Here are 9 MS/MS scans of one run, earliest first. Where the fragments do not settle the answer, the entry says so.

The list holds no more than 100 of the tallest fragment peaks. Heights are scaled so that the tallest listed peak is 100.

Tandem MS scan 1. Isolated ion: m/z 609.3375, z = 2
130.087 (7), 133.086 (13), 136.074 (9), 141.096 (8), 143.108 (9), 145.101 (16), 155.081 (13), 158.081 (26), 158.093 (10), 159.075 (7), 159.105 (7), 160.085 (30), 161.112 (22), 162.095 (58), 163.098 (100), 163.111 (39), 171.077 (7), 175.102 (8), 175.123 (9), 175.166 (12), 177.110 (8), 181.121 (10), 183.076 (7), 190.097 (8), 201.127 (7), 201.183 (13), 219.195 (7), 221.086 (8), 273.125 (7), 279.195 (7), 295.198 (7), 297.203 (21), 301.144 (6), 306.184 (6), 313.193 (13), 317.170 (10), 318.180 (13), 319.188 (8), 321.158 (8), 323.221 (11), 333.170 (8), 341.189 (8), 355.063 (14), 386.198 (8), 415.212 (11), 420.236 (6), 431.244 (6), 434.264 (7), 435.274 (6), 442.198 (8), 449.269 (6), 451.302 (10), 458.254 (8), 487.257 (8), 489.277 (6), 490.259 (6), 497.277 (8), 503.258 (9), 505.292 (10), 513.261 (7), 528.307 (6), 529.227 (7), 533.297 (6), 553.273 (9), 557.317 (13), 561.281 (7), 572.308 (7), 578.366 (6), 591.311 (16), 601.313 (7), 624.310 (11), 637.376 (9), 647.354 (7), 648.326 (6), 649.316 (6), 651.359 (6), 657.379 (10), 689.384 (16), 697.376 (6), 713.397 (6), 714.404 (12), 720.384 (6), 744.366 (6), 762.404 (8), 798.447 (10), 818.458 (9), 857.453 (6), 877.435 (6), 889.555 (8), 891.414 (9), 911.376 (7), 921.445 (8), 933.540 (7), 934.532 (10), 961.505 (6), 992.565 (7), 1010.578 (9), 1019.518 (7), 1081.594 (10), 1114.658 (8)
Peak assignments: none
Match: none found

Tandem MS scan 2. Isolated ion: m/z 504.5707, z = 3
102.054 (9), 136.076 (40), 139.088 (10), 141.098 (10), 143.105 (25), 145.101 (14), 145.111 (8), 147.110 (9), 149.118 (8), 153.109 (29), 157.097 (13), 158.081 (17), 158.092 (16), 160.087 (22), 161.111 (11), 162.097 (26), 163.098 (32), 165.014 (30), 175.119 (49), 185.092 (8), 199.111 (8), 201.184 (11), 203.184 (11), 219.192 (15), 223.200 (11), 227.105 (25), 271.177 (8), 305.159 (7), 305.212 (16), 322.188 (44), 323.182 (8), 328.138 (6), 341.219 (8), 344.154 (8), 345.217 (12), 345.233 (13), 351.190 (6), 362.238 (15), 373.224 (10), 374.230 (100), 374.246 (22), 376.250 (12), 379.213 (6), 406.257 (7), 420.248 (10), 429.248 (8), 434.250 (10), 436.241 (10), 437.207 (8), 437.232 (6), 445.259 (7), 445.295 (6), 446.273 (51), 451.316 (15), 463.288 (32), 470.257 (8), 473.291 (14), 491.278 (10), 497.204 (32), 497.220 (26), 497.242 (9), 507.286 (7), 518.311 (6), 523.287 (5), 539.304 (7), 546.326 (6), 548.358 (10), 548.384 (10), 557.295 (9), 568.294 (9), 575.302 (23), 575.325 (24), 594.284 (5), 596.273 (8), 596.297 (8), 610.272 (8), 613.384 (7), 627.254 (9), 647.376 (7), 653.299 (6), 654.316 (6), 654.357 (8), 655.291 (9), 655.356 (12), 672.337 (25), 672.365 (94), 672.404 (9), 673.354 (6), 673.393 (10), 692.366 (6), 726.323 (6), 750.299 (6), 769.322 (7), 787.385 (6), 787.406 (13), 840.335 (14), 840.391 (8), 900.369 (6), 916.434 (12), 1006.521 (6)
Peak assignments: none
Match: unknown

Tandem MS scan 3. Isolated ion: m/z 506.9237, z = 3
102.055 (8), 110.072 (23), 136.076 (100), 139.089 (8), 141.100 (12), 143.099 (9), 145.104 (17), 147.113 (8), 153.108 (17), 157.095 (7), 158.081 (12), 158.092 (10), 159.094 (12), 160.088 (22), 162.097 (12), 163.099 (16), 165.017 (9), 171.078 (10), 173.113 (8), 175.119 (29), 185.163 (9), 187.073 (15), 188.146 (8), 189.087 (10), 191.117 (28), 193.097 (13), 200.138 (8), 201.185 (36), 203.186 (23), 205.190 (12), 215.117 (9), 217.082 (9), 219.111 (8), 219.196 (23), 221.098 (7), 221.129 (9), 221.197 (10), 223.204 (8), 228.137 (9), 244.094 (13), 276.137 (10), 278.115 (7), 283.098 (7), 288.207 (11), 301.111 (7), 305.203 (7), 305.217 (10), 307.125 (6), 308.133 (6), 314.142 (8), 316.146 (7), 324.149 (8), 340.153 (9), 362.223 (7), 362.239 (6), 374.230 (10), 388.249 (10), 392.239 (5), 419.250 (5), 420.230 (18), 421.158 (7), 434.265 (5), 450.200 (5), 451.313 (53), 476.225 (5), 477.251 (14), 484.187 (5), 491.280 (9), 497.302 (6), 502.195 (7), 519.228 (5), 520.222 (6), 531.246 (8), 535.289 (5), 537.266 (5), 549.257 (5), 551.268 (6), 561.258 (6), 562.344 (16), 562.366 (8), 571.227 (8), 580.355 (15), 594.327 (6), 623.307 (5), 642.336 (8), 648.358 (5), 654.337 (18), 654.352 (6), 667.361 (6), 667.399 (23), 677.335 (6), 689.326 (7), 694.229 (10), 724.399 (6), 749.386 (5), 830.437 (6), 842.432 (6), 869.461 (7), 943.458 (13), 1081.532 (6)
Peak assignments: none
Match: no peptide assigned

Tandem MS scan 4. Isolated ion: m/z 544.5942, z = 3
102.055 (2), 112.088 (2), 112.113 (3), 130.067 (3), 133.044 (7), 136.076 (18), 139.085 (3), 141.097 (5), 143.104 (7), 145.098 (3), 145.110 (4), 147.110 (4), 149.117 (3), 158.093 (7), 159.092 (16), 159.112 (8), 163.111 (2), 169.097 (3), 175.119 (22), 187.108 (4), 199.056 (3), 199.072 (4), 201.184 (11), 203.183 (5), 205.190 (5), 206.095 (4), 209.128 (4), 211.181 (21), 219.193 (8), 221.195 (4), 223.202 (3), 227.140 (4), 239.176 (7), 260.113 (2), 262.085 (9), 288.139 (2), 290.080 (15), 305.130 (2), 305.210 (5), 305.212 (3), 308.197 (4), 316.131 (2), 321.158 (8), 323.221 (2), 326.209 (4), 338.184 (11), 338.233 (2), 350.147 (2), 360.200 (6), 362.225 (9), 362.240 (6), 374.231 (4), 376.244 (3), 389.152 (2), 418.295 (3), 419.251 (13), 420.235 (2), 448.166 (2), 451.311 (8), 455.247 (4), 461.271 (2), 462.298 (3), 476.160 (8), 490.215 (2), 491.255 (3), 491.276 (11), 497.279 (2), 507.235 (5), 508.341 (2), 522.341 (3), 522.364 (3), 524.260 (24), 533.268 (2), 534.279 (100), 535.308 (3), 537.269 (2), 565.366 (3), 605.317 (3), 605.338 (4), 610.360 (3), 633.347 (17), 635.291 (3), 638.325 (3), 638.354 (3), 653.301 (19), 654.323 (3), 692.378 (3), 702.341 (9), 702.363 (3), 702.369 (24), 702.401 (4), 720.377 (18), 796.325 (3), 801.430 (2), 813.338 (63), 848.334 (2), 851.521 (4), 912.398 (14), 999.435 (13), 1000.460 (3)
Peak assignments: none
Match: not identified

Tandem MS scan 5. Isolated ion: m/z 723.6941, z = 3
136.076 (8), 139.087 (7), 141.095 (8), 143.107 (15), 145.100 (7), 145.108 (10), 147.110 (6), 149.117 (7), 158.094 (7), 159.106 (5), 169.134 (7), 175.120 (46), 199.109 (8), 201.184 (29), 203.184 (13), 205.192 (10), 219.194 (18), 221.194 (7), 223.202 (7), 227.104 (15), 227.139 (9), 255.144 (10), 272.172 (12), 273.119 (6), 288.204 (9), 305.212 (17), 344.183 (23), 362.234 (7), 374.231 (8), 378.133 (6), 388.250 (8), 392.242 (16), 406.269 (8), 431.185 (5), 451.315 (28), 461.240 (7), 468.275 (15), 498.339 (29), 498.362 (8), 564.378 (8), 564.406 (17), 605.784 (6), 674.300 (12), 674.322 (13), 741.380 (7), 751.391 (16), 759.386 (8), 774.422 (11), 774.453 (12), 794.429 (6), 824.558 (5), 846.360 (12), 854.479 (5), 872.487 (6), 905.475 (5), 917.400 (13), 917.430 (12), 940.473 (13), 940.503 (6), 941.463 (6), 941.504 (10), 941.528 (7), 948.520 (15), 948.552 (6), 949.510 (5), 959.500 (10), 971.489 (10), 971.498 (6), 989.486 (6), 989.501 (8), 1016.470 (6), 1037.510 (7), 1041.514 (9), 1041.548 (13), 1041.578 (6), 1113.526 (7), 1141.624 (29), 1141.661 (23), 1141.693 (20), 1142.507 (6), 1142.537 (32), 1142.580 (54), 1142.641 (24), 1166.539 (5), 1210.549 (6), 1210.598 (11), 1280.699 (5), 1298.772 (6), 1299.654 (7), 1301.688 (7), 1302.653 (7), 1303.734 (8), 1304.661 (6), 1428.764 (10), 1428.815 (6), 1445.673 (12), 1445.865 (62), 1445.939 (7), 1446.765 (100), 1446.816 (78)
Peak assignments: none
Match: unknown

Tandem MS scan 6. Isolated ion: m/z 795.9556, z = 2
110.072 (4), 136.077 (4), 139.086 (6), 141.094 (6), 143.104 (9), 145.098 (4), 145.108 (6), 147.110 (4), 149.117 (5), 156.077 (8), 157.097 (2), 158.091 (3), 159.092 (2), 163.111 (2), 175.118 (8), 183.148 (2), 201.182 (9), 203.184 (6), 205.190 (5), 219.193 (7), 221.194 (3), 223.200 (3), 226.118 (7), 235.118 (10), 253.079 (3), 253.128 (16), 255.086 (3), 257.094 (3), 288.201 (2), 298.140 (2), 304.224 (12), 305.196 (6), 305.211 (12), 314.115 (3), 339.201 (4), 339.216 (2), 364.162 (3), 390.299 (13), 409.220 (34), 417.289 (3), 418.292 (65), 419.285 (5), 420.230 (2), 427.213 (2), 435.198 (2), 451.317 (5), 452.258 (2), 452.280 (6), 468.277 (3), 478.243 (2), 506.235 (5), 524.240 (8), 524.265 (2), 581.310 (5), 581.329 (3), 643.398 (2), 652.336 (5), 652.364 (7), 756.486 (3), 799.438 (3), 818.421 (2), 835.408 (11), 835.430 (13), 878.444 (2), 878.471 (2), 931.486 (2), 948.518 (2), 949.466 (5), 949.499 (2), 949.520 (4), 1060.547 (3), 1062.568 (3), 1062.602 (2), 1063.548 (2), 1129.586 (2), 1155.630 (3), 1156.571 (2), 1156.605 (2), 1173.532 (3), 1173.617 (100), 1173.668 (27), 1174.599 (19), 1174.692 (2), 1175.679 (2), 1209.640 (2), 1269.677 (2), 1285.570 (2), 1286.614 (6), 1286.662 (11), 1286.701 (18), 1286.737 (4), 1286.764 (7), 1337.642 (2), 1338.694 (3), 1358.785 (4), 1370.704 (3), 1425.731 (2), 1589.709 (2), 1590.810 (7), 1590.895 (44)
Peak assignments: none
Match: none found

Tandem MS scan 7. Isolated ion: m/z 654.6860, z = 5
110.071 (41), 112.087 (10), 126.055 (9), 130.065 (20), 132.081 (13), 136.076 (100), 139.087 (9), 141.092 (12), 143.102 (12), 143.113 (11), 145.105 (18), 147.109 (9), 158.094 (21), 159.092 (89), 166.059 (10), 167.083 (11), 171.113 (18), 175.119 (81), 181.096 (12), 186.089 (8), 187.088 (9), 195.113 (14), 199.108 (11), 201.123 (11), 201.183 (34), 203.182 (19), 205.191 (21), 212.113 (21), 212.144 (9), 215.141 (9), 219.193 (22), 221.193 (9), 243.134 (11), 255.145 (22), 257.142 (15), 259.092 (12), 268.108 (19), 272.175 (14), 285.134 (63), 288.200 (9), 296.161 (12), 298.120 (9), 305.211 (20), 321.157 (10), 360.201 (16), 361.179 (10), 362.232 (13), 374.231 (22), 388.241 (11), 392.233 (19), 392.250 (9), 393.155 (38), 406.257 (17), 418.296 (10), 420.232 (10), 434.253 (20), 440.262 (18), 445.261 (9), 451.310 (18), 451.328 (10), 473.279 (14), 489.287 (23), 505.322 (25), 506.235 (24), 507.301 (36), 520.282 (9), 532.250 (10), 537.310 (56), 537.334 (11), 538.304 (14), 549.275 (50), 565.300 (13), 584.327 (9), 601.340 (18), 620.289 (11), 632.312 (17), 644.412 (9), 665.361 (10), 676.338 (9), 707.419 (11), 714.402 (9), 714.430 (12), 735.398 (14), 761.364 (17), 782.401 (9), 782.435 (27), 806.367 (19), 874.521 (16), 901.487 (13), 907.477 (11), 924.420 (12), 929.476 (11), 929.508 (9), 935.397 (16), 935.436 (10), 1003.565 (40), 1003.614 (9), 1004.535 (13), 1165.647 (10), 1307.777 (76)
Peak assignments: none
Match: none found

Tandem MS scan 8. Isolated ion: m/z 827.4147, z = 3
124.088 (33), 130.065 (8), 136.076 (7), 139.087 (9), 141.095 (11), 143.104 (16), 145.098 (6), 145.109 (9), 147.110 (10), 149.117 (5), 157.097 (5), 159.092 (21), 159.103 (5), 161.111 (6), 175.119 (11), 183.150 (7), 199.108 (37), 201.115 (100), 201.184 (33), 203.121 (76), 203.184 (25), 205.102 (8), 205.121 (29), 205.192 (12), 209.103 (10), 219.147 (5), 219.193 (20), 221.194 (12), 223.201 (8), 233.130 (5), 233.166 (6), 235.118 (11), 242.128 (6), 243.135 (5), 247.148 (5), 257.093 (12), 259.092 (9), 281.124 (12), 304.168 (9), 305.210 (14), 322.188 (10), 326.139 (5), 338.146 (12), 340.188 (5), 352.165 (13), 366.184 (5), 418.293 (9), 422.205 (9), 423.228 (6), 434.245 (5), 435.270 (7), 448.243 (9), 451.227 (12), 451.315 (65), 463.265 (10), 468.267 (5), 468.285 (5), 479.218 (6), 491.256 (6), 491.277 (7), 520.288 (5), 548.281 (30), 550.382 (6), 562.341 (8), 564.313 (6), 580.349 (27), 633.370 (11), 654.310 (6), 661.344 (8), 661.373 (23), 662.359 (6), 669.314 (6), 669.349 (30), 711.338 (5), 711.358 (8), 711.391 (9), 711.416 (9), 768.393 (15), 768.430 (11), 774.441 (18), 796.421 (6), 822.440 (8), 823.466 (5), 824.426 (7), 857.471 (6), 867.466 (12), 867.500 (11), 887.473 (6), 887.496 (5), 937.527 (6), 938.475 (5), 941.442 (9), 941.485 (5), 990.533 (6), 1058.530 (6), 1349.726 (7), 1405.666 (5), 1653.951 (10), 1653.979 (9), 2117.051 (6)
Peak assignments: none
Match: no confident match

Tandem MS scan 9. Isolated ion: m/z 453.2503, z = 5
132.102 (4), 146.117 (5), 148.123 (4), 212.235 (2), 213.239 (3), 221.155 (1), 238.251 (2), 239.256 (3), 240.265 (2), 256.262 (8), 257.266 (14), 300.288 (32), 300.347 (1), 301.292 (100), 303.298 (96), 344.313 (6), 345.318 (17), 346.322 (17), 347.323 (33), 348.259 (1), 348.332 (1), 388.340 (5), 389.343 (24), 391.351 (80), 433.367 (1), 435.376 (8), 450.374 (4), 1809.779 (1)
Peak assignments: none
Match: unidentified

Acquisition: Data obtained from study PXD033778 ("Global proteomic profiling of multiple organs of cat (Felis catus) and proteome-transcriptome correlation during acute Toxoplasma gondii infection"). Species of origin: Felis catus. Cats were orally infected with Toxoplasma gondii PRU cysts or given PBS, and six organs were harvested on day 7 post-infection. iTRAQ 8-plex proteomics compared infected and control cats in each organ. The sample: time: 7 days post-infection. Proteolysis: trypsin. Measurements were performed with TripleTOF 5600 as the instrument.